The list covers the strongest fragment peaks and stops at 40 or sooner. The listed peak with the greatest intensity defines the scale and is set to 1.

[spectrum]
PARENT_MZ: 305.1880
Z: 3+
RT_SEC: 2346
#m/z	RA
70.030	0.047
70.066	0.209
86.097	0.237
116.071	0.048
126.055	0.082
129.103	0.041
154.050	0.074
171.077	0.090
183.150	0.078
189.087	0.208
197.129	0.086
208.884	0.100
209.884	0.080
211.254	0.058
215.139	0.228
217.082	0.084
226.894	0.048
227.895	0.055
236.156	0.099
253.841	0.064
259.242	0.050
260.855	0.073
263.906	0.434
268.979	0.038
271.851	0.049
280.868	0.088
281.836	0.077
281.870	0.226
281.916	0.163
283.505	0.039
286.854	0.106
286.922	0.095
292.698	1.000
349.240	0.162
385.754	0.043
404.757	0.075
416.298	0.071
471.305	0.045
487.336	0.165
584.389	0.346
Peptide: SELPAKRL
Probability: 0.99
Modifications: none
Elemental formula: C40H72N12O12
Theoretical neutral mass: 912.5393 Da
Mass error: +3.2 ppm
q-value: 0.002
Protein: Cip1-interacting zinc finger protein (CIZ1, Q9ULV3)
Residues: 255-262
Peak labels: 416.30 = y3, 487.34 = y4, 584.39 = y5, 292.70 = y5++, 349.24 = y6++, 217.08 = b2, 404.76 = y7-H2O++, 189.09 = a2, 70.07 = P immonium, 86.10 = L/I immonium

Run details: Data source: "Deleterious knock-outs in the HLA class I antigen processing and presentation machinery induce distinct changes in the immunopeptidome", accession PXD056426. This sample is of Homo sapiens origin. Conditions of this sample: strain: HAP1; material: cultured cells; extract: HLA class I immunopeptides (W6/32 immunoprecipitation). No protease was used to prepare these peptides. Spectra from Q Exactive HF, fragmentation method HCD.